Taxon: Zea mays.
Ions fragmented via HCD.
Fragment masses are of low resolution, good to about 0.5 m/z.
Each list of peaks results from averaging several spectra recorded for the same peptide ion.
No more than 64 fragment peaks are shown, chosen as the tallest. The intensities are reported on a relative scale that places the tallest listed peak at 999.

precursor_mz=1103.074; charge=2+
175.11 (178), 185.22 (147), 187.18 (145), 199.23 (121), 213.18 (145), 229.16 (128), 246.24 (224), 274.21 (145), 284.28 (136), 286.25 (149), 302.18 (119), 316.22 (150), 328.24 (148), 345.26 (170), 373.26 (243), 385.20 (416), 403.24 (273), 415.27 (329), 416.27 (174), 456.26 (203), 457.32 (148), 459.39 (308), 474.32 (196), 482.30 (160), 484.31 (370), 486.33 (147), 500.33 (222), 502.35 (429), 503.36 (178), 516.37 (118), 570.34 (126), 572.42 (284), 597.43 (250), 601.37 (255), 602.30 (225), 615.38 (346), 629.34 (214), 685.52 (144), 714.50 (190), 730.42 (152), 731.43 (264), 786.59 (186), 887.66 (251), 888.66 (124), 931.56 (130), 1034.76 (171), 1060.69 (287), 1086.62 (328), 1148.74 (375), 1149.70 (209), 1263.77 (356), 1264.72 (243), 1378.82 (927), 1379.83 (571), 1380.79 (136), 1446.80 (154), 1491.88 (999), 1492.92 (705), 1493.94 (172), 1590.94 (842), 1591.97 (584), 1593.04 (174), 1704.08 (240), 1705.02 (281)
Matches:
1. ESADVIVLDDNFTTIINVAR	0.99
Modifications: none; Cleavages seen: 16 of 19
Marked peaks: [(175.11, "y1"), (199.23, "b2-H2O"), (229.16, "y2-NH3"), (246.24, "y2"), (328.24, "y3-NH3"), (345.26, "y3"), (385.20, "b4-H2O"), (403.24, "b4"), (459.39, "y4"), (474.32, "a5"), (484.31, "b5-H2O"), (502.35, "b5"), (503.36, "b5 isotope"), (572.42, "y5"), (597.43, "b6-H2O"), (615.38, "b6"), (685.52, "y6"), (714.50, "b7"), (786.59, "y7"), (887.66, "y8"), (888.66, "y8 isotope"), (1034.76, "y9"), (1148.74, "y10"), (1149.70, "y10 isotope"), (1263.77, "y11"), (1264.72, "y11 isotope"), (1378.82, "y12"), (1379.83, "y12 isotope"), (1491.88, "y13"), (1492.92, "y13 isotope"), (1590.94, "y14"), (1591.97, "y14 isotope"), (1704.08, "y15"), (1705.02, "y15 isotope")]